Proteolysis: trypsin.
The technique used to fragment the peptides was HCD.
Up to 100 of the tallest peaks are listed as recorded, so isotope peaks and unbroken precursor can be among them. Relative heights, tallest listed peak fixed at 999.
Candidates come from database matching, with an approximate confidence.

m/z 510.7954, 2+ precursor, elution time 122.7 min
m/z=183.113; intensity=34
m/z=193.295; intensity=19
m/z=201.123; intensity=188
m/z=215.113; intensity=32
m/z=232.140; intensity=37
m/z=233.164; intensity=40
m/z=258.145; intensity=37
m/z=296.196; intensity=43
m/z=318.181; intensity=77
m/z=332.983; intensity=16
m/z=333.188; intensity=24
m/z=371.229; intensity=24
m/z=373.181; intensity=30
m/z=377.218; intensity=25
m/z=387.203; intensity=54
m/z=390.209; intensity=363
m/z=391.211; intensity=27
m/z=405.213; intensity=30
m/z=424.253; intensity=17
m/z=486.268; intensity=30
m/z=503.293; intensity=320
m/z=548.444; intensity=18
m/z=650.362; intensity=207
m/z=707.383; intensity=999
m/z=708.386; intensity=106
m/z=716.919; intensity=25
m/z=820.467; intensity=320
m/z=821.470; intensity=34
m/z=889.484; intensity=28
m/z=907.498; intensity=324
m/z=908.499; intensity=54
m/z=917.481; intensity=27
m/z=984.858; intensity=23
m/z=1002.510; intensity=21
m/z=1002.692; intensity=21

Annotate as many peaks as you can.
232.140: y2
333.188: y3
390.209: y4
503.293: y5
650.362: y6
707.383: y7
820.467: y8
907.498: y9
201.123: b2
371.229: b4
215.113: y2-NH3
373.181: y4-NH3
486.268: y5-NH3
889.484: y9-H2O
183.113: b2-H2O
296.196: b3-H2O
258.145: int. SIG
318.181: int. IGF
405.213: int. SIGF
391.211: y4 isotope
708.386: y7 isotope
821.470: y8 isotope
908.499: y9 isotope

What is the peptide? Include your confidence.
- LSIGFIGTGR, 99%

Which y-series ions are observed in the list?
y2, y3, y4, y5, y6, y7, y8 and y9.

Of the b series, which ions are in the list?
b2 and b4.